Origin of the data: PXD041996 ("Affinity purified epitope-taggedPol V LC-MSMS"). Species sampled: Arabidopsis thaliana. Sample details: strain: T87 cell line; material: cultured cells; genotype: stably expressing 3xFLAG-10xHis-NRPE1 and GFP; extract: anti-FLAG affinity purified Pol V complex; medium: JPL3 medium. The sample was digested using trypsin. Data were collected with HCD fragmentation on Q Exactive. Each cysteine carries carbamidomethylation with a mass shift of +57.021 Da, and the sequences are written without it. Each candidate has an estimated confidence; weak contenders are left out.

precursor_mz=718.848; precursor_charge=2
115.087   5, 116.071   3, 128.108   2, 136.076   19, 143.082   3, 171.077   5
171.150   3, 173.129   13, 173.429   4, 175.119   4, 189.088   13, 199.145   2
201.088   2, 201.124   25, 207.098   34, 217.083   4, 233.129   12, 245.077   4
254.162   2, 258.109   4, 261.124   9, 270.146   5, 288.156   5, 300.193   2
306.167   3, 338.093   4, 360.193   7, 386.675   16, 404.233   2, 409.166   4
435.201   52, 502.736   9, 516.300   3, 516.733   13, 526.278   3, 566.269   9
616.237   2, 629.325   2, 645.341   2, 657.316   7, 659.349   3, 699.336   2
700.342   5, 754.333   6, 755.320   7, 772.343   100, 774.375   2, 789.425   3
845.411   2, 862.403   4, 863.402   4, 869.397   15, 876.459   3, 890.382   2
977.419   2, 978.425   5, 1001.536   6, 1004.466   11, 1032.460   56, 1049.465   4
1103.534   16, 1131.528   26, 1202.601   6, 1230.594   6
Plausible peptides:
1) RPASNMDPYVVTS: 0.99
Mods: none | Explained intensity: 81% | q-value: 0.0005 | Neutral mass: 1435.681 Da | Specificity: one end was not made by the enzyme | Order taken from the database: R1-P2, A3-N5, T12-S13
Ions assigned: 772.343 -> b_7, 1032.460 -> b_9, 435.201 -> b_8++, 207.098 -> y_2, 1131.528 -> b_10, 201.124 -> int VT, 136.076 -> Imm-Y, 1103.534 -> a_10, 386.675 -> b_7++, 869.397 -> b_8, 189.088 -> y_2-H2O, 516.733 -> b_9++, 173.129 -> int VT-CO, 233.129 -> int PY-CO, 1004.466 -> a_9, 261.124 -> int PY, 566.269 -> b_10++, 657.316 -> b_6, 360.193 -> int PYV, 755.320 -> b_7-NH3, 754.333 -> b_7-H2O, 1230.594 -> b_11, 1202.601 -> a_11, 288.156 -> y_3-H2O, 306.167 -> y_3, 171.150 -> int VV-CO, 526.278 -> b_5, 199.145 -> int VV, 300.193 -> int VVT, 616.237 -> int PASNMD, 254.162 -> b_2, 629.325 -> a_6